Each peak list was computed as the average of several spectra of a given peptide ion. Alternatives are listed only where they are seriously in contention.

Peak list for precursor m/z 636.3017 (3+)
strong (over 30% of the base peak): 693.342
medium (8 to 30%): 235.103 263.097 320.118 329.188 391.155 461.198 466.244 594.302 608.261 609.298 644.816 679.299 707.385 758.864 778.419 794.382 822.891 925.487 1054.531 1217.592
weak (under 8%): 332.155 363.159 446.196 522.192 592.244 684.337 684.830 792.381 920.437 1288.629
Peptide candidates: {"DFGAMPAYEFALQHPGR": "99%"}
Modifications: none
Chemical formula: C87H123N23O24S
Calculated mass: 1905.8832 Da
Explained intensity: 95%
Bond coverage: 13 of 16
Peak identities: 235.103 -> a2 | 263.097 -> b2 | 320.118 -> b3 | 329.188 -> y3 | 332.155 -> internal PAY | 363.159 -> a4 | 391.155 -> b4 | 461.198 -> internal PAYE | 466.244 -> y4 | 522.192 -> b5 | 594.302 -> y5 | 608.261 -> internal PAYEF | 609.298 -> y10^2 | 644.816 -> y11^2 | 679.299 -> internal PAYEFA | 684.337 -> y12-H2O^2 | 684.830 -> y12-NH3^2 | 693.342 -> y12^2 | 707.385 -> y6 | 758.864 -> y13^2 | 778.419 -> y7 | 794.382 -> y14^2 | 822.891 -> y15^2 | 925.487 -> y8 | 1054.531 -> y9 | 1217.592 -> y10 | 1288.629 -> y11

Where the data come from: The sample is from Zea mays. Precursor fragmentation: CID.